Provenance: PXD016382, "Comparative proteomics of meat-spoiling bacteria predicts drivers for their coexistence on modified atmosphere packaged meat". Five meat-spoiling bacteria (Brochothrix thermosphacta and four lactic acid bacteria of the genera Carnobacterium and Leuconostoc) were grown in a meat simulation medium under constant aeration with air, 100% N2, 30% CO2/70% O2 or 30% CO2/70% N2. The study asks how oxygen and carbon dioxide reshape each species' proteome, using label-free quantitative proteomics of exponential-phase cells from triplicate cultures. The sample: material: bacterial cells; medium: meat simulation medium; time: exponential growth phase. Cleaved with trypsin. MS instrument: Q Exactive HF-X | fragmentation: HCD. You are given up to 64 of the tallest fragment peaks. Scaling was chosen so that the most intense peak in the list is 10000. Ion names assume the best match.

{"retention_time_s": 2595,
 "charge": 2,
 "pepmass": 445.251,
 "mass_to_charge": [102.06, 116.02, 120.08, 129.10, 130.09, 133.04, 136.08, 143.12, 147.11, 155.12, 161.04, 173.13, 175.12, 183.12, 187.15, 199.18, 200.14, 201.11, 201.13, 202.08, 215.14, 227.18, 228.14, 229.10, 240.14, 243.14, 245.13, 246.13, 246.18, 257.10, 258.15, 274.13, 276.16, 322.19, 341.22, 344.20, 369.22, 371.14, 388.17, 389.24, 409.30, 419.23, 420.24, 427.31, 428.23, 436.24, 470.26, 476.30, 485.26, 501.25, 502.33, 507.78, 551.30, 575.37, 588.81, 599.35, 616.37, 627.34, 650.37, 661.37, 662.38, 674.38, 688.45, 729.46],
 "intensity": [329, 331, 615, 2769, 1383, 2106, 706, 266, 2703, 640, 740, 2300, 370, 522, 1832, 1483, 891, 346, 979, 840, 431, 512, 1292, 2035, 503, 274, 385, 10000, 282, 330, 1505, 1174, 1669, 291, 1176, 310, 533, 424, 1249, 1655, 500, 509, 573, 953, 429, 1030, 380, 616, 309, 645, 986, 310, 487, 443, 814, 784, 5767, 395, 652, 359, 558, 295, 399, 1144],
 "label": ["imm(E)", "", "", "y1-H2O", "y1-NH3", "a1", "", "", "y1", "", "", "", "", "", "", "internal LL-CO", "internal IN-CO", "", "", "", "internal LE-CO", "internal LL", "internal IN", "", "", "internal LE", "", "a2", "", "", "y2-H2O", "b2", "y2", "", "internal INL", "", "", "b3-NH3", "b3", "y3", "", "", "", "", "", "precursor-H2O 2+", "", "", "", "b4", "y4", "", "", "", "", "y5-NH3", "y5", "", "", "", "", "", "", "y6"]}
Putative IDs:
- C[Carbamidomethyl]INLLEK (prob. 99%)
Modifications: carbamidomethylation on C1; Chemical formula: C38H68N10O12S; Explained intensity: 64%; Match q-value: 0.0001; Protein: Amino acid ABC transporter ATP-binding protein (RAK27_03910, A0AAW9JZP8); Location: 49-55; Species: Carnobacterium maltaromaticum; Precursor neutral mass: 888.487 Da; Order not shown by the fragments: none